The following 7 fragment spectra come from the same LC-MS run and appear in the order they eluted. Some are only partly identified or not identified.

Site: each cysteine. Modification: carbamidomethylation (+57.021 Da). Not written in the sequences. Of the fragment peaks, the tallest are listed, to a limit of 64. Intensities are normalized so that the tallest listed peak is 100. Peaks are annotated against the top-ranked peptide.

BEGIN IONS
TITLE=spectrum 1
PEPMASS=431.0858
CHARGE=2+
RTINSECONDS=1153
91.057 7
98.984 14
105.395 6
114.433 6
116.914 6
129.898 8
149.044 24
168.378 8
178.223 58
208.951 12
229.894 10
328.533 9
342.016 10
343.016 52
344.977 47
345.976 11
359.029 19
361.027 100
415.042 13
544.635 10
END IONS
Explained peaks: no assignments
Best match: no peptide assigned

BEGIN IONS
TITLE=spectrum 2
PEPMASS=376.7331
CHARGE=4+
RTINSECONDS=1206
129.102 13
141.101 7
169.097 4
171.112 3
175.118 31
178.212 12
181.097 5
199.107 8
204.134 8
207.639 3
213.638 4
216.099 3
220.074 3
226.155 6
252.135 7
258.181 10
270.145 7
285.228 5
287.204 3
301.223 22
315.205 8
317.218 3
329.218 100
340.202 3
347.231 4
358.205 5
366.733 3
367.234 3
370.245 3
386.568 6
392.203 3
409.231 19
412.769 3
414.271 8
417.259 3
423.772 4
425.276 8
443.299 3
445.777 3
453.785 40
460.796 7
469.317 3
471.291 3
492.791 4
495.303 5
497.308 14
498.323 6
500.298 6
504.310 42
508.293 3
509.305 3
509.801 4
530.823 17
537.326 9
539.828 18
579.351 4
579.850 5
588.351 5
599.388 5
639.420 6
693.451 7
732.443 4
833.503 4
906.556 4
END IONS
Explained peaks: no assignments
Best match: no reliable match

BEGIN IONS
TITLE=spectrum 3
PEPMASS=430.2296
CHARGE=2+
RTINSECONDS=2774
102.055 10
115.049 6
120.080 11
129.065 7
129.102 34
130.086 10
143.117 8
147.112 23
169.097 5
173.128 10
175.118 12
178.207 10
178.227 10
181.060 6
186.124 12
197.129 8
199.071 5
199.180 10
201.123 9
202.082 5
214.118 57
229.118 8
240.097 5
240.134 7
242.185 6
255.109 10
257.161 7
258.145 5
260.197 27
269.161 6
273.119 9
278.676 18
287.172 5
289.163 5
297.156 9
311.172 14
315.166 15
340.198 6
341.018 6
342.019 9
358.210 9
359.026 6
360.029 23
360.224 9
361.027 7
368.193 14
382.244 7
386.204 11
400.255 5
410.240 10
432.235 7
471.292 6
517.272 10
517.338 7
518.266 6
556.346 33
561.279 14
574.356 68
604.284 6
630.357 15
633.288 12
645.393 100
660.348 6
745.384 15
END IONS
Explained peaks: y1 +K (147.11) | y3 +NV (360.22) | y5 +PV (556.35) | y5^2+ (278.68) | y1-H2O (129.10) | y1-NH3 (130.09) | b2-H2O (199.07) | a1 (102.06)
Best match: [+42.0106]-SSSPVNVK
P(correct): 0.40

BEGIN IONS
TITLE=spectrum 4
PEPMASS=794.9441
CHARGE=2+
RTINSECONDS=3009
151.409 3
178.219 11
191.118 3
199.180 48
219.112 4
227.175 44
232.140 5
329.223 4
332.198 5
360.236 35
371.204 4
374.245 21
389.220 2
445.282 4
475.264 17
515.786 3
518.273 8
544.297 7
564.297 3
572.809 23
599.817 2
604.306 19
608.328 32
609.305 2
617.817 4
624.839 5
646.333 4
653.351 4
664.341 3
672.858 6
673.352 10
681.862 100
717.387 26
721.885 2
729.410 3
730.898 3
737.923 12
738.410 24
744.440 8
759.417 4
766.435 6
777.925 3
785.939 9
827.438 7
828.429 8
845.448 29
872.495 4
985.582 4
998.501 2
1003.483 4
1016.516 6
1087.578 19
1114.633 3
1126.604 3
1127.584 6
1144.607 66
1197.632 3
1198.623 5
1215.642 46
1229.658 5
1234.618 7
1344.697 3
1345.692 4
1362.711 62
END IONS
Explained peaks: no assignments
Best match: unknown

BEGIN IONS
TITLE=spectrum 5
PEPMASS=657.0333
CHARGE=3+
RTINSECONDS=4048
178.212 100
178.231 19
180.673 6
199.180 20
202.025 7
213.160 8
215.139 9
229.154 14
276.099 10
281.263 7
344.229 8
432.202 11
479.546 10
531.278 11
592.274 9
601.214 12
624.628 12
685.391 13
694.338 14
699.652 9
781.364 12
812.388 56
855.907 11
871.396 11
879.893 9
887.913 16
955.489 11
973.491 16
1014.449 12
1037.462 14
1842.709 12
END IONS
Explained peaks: no assignments
Best match: unassigned

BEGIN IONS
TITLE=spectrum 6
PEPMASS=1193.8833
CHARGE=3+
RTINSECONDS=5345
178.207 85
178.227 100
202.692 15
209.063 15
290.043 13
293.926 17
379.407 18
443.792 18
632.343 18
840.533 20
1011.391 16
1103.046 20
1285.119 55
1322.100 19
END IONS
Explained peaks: y6 (632.34) | y24^2+ (1285.12) | b9 (1011.39)
Best match: DGSCSVEYIPYEAGTYSLNVTYGGHQVPGSPFK
P(correct): 0.60

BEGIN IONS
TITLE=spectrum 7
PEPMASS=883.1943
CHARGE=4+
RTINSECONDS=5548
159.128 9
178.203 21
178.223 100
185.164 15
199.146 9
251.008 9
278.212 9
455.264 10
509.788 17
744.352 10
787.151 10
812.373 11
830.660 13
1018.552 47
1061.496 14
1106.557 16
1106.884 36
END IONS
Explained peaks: no assignments
Best match: unknown

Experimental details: Sample organism: Homo sapiens. Recorded for this sample: strain: HEK293T; material: cells; genotype: mysterin RING finger and ATPase mutant (H4014N/K2426A/K2775A) overexpression; extract: K-ε-GG ubiquitin remnant peptide enrichment. The proteins were cleaved with trypsin. Note that the data were acquired on Orbitrap Fusion Lumos with HCD fragmentation.